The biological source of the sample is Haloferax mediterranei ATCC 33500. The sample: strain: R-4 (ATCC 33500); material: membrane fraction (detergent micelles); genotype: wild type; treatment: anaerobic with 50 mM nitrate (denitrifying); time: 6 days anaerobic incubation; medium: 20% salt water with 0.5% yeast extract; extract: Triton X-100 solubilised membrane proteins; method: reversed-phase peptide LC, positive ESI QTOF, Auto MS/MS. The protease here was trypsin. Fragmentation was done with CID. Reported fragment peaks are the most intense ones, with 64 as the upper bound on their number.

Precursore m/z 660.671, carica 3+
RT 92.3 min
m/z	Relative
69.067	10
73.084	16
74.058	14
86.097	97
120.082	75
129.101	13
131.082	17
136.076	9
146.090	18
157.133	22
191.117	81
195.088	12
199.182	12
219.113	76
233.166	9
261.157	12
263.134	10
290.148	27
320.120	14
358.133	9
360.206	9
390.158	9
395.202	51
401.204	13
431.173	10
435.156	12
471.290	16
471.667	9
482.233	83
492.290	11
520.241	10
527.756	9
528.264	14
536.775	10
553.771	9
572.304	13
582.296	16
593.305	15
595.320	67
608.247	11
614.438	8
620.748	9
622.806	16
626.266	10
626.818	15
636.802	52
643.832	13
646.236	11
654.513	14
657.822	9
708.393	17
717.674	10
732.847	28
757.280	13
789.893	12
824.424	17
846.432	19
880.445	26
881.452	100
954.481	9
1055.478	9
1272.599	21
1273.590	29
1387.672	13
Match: AFALIHGQDFGDILSGYR
Probability correct: 0.90
Molecular formula: C91H134N24O26
Monoisotopic mass: 1978.9901 Da
Share of listed intensity explained: 59%
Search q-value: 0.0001
Protein: Glycosyl transferase (gtl, I3R4X6)
Protein positions: 136-153
Stretches of unproven order: A1-F2, H6-F10, G11-D12, G16-R18
Peak annotations: {"86.097": "Imm-L/I", "120.082": "Imm-F", "136.076": "Imm-Y", "191.117": "a2", "195.088": "int. HG", "219.113": "b2", "290.148": "b3", "320.120": "int. DFG", "395.202": "y3", "482.233": "y4", "595.320": "y5", "636.802": "b12²⁺", "708.393": "y6", "732.847": "y13²⁺", "880.445": "y8", "881.452": "y16²⁺", "1272.599": "b12"}